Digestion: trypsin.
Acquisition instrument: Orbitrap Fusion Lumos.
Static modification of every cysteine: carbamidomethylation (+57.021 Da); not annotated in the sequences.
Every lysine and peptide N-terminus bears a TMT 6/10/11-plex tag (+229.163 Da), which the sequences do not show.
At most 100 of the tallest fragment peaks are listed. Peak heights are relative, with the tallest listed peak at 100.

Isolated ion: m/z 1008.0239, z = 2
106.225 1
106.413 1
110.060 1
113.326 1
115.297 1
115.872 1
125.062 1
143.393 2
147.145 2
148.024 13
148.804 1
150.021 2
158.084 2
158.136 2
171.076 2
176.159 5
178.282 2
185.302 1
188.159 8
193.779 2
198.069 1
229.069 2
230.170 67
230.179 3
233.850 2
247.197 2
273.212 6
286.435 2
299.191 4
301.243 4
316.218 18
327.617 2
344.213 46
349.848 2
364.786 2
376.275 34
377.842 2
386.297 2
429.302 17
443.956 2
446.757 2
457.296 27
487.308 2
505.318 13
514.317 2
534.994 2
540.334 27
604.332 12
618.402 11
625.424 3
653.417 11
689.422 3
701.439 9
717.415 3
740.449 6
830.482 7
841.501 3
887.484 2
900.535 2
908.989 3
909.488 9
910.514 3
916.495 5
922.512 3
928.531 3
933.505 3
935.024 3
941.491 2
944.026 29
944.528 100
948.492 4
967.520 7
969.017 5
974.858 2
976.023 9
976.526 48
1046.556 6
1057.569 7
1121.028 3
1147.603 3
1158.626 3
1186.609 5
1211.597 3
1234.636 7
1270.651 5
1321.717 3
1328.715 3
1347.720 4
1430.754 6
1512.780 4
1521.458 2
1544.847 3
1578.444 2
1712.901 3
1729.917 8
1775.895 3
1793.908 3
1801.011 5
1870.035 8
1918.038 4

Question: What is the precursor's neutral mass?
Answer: 2014.033 Da = 2 × (m/z − 1.00728).

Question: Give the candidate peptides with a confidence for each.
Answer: NLM[Oxidation]LSTSEEM[Oxidation]IEK
Match confidence: almost certain
Close rivals: none close

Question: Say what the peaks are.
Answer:
mz,ion
230.170,cleaved tag
316.218,a1
344.213,b1
376.275,y1
429.302,a2
457.296,b2
487.308,y2-18
505.318,y2
540.334,b3-64
604.332,b3
618.402,y3
653.417,b4-64
689.422,a4
701.439,y4-64
717.415,b4
740.449,b5-64
830.482,y5-64
841.501,b6-64
887.484,b6-18
928.531,b7-64
976.023,precursor-64^2
1046.556,y7-64
1057.569,b8-64
1147.603,y8-64
1186.609,b9-64
1211.597,y8
1234.636,y9-64
1347.720,y10-64

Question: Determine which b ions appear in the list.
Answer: b1, b2, b3 and b4.